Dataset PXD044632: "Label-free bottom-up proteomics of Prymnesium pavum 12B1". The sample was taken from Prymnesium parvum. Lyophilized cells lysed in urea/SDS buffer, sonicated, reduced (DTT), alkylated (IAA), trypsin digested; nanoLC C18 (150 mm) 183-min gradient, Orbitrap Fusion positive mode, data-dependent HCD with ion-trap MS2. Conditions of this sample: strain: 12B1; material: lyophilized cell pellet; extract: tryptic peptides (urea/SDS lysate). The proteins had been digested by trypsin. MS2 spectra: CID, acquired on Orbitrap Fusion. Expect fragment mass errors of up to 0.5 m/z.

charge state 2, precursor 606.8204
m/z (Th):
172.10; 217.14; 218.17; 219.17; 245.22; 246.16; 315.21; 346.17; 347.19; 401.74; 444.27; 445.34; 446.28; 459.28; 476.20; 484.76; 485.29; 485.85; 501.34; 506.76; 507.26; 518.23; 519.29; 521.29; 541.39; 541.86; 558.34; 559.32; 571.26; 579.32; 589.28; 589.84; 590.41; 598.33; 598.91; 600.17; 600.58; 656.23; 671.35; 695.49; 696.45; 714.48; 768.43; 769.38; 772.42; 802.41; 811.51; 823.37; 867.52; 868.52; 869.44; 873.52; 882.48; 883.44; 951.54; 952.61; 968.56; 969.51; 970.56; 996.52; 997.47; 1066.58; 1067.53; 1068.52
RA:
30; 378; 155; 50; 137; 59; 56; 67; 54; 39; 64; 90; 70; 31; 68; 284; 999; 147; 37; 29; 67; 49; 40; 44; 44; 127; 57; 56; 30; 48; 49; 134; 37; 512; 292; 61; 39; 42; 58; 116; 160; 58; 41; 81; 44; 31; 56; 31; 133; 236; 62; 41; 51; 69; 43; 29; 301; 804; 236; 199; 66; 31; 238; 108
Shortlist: {"MITGDHLNIAK": 0.99}
Modifications: none; Molecular formula: C52H89N15O16S; Calculated monoisotopic mass: 1211.6332 Da; Precursor mass error: -5.8 ppm; Backbone bonds with an ion: 8 of 10; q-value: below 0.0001; Precursor neutral mass: 1211.626 Da; Order not fixed by the main ion series: M1-I2, G4-D5
Peak annotations: 218.17 is y2; 445.34 is y4; 558.34 is y5; 695.49 is y6; 867.52 is y8; 968.56 is y9; 484.76 is y9++; 245.22 is b2; 346.17 is b3; 518.23 is b5; 768.43 is b7; 882.48 is b8; 1066.58 is b10; 951.54 is y9-NH3; 217.14 is a2; 952.61 is y9-NH3 iso1